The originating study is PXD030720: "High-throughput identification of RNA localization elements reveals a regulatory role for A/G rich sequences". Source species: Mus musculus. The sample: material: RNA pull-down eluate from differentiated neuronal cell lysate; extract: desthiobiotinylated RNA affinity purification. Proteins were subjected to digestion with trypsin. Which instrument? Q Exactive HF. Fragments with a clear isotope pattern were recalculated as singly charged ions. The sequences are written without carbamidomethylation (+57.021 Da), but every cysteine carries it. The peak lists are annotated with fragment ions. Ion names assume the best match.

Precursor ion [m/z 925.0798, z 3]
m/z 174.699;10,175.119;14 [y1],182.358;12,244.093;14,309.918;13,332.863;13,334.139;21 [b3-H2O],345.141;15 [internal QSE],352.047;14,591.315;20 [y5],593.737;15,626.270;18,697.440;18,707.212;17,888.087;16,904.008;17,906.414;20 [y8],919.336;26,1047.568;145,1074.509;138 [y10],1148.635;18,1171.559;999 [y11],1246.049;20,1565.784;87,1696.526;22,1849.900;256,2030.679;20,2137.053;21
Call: YSTPTYTGAQSEGQMPPAAEDTVTDR - low